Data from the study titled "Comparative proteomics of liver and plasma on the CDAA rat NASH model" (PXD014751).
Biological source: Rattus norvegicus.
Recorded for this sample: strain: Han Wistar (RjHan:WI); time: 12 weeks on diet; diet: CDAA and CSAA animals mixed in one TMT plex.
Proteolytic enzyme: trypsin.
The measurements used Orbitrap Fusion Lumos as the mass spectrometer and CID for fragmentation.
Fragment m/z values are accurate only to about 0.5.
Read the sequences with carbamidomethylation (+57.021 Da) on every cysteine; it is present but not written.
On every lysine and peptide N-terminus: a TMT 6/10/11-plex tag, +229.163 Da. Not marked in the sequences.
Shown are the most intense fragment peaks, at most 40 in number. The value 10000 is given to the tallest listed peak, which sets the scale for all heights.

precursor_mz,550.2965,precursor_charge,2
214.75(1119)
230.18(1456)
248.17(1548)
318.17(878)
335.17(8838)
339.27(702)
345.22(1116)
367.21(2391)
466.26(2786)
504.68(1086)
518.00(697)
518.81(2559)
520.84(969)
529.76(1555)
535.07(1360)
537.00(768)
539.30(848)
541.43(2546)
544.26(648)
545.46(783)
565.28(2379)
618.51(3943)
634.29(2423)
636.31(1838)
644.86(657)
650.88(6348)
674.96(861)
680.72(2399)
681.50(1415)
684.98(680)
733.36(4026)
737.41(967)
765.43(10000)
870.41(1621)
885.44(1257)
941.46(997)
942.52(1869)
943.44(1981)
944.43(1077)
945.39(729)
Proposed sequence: HVVAECR, confident
Mods: only the fixed ones
Molecular formula: C43[13C]4H79N14[15N]O13S
Precursor mass error: -2.0 ppm
Intensity explained: 49%
Backbone bonds with an ion: 5 of 6
Taxon: Rattus norvegicus
Neutral mass: 1098.578 Da
Peptide ends: one end was not made by the enzyme
Stretches of unproven order: C6-R7
Explained peaks:
335.17 → y_2
339.27 → a_1
367.21 → b_1
466.26 → b_2
535.07 → y_4
541.43 → parent-18^2+
565.28 → b_3
634.29 → y_5
636.31 → b_4
733.36 → y_6
737.41 → a_5
765.43 → b_5